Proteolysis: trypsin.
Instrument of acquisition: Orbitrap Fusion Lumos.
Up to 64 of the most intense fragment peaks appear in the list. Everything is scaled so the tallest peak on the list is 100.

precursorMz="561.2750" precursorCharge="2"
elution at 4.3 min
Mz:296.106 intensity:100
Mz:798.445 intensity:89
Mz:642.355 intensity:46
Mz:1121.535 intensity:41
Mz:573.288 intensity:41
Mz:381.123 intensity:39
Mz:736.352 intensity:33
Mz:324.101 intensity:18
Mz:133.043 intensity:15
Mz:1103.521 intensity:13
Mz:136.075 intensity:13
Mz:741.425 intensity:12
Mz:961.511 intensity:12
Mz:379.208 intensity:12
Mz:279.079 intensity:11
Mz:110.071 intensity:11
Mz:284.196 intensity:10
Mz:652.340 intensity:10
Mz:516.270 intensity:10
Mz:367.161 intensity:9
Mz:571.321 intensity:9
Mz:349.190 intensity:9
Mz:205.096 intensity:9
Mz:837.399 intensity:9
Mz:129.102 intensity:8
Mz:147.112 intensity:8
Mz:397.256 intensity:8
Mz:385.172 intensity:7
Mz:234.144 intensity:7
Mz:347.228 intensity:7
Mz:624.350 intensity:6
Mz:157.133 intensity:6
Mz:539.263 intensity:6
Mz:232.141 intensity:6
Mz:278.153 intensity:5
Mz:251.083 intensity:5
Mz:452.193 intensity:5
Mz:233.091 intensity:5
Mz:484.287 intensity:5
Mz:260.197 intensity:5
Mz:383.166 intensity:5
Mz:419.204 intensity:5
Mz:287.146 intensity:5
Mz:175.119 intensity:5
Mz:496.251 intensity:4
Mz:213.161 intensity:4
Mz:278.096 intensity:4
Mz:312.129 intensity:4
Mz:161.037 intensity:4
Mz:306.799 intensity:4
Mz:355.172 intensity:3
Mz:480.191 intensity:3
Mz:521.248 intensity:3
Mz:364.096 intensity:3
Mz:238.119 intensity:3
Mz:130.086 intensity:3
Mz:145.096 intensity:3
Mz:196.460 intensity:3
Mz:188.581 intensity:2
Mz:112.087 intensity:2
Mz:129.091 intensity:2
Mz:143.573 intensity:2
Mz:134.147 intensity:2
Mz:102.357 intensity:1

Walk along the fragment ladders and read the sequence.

With m/z 561.2750 and charge 2+, the precursor has a neutral mass of 1120.535 Da.

y series, C-terminal residue first, counted from water plus a proton (19.018):
y1 147.112: +128.094 = K
y2 260.197: +113.085 = L/I
y3 397.256: +137.059 = H
y4 484.287: +87.031 = S
y5 571.321: +87.034 = S
y6 642.355: +71.034 = A
y7 741.425: +99.070 = V
y8 798.445: +57.020 = G
y9 961.511: +163.066 = Y
MH+ - last y ion: 160.03 = C(+57.02)

In the b series, reading runs from the N-terminus and begins at a proton (1.007):
b2 324.101: +323.094 = a gap, perhaps C(+57.02) + Y
b3 381.123: +57.022 = G
b4 480.191: +99.068 = V

Calculated mass 1120.534 Da; matched peptide C[Carbamidomethyl]YGVASSHLK. The masses do not tell L from I, so that choice is not read from the ladders.

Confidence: high, 99%
Identified fragments:
y1	147.112
y2	260.197
y3	397.256
y4	484.287
y5	571.321
y6	642.355
y7	741.425
y8	798.445
y9	961.511
b2	324.101
b3	381.123
b4	480.191
y1-18	129.102
y1-17	130.086
y6-18	624.350
a1	133.043
a2	296.106
a4	452.193
prec	1121.535
internal SSH	312.129
internal ASSH	383.166
imm. H	110.071
imm. Y	136.075